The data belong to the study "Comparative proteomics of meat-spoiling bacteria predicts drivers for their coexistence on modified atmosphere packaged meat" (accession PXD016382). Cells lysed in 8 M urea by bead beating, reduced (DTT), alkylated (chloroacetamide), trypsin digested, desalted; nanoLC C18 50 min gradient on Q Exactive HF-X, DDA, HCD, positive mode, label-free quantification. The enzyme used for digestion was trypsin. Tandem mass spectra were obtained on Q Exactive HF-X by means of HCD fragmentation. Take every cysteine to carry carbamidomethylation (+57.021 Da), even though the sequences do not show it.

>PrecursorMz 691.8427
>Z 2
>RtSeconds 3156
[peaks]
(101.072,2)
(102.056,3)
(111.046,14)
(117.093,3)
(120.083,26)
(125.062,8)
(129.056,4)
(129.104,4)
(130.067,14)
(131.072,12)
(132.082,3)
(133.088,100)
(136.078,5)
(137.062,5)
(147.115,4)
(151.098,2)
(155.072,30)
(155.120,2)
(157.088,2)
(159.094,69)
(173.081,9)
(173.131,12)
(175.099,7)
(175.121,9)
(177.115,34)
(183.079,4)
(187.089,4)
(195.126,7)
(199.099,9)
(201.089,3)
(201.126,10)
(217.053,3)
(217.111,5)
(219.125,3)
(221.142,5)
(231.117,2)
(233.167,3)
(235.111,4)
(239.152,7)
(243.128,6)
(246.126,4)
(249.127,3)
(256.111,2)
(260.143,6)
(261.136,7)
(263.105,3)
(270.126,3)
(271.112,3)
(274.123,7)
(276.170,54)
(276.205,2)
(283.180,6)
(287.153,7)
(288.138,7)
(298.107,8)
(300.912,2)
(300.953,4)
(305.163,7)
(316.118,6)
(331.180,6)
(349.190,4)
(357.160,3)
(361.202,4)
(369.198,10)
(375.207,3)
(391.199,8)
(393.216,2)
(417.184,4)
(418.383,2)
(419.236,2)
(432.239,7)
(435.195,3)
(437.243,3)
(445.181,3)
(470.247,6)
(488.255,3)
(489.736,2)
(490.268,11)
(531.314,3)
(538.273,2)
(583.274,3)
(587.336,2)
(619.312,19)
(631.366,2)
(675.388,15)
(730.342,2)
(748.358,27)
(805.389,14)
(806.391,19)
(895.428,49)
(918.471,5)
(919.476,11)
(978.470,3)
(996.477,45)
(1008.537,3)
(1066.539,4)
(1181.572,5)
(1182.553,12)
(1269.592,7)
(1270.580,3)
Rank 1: LSWTFEEVDTR [0.99]
Share of listed intensity explained: 45%; Cleavages seen: 10 of 10; Precursor neutral mass: 1381.671 Da; Order not shown by the fragments: none
Labelled peaks:
102.056 immonium E
120.083 immonium F
159.094 immonium W
173.131 a2
175.121 y1
201.126 b2
231.117 int. TF-H2O
246.126 int. SW-CO
249.127 int. TF
256.111 int. SW-H2O
260.143 int. WT-CO
270.126 int. WT-H2O
274.123 int. SW
276.170 y2
288.138 int. WT
369.198 b3-H2O
391.199 y3
470.247 b4-H2O
488.255 b4
489.736 y8-H2O²⁺
490.268 y4
583.274 y9-NH3²⁺
619.312 y5
730.342 y6-H2O
748.358 y6
895.428 y7
978.470 y8-H2O
996.477 y8
1182.553 y9
1269.592 y10
Probable second peptide in the scan: EADFINCVAWR/2 at m/z 690.83, with b2 201.089, b3 316.118, y2 361.202, y3 432.239, y4 531.314, y6 805.389, y7 918.471